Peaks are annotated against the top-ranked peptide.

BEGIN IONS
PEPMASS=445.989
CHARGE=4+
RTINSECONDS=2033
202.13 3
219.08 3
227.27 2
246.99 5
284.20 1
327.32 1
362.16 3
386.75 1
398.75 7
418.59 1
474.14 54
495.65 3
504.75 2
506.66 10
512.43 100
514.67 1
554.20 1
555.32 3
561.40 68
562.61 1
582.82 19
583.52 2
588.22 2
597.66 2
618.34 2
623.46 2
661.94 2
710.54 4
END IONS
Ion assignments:
246.99 b2
362.16 b3
398.75 y11+++
474.14 y13+++
504.75 y9++
512.43 y14+++
561.40 y15+++
623.46 y5
710.54 y13++
Proposed sequence: VFDPEGKGSLKADYVR
Posterior probability: 0.99
Other possibilities: none
PTMs: none
Theoretical neutral mass: 1779.9155 Da
Cleavages seen: 6 of 15
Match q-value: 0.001
Protein match: Myosin regulatory light chain 2, ventricular/cardiac muscle isoform (Myl2, P51667)
Residues: 105-120
Observed mass: 1779.927 Da

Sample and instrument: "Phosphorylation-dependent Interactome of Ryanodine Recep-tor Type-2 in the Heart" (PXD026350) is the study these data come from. Biological source: Mus musculus. Sample conditions: material: heart ventricle lysate. The protein sample was treated with trypsin for digestion. How were the spectra acquired? On LTQ Orbitrap Discovery, using CID. Fragment tolerance: 0.5 m/z.